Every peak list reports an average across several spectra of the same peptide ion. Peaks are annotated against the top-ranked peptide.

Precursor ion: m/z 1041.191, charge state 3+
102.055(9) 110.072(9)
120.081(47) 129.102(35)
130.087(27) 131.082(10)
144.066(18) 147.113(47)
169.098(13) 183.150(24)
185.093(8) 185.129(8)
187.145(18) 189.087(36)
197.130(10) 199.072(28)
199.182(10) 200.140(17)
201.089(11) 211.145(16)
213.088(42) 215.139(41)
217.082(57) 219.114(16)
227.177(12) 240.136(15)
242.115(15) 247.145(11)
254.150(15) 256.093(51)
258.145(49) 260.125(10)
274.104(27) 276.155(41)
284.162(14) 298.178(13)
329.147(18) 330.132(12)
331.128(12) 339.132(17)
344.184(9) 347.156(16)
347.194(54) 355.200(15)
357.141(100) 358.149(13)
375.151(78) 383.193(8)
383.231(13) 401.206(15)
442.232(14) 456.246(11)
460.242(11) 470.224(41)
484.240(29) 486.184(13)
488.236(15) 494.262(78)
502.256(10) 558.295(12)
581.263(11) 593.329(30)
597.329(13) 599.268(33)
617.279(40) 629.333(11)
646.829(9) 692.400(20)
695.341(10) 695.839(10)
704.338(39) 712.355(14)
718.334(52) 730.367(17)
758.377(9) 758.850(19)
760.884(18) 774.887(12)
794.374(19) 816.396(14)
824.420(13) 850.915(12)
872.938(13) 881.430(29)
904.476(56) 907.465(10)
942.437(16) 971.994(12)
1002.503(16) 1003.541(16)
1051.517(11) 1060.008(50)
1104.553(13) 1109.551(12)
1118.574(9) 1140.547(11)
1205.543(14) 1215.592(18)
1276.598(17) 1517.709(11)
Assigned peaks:
147.113: y1
276.155: y2
347.194: y3
494.262: y4
593.329: y5
692.400: y6
904.476: y8
1003.541: y9
1118.574: y10
1104.553: y20^2
217.082: b2
274.104: b3
375.151: b4
488.236: b5
617.279: b6
730.367: b7
129.102: y1-H2O
130.087: y1-NH3
258.145: y2-H2O
199.072: b2-H2O
256.093: b3-H2O
357.141: b4-H2O
470.224: b5-H2O
599.268: b6-H2O
712.355: b7-H2O
189.087: a2
347.156: a4
460.242: a5
169.098: internal-AP
183.150: internal-PL-CO
185.093: internal-PD-CO
185.129: internal-IA
187.145: internal-TI-CO
197.130: internal-VP
199.182: internal-II-CO
201.089: internal-AE
211.145: internal-PL
213.088: internal-PD
215.139: internal-TI
219.114: internal-FA
227.177: internal-II
242.115: internal-TGT-H2O
247.145: internal-VF
260.125: internal-TGT
298.178: internal-PLS
344.184: internal-TIE
355.200: internal-PLSG
401.206: internal-GTIE
456.246: internal-VNIE
558.295: internal-PDVVF
629.333: internal-PDVVFA
102.055: immonium E
120.081: immonium F
358.149: b4-H2O isotope
Sequence: DTGTIEIIAPLSGEIVNIEDVPDVVFAEK, carrying a potassium ion in place of a proton (+37.956 Da) at an undetermined site (99%)
Source protein: PTS system glucose-specific EIIA component (crr, P69783)
Organism: Escherichia coli

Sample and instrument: Organism: Escherichia coli. Peptides were fragmented with HCD.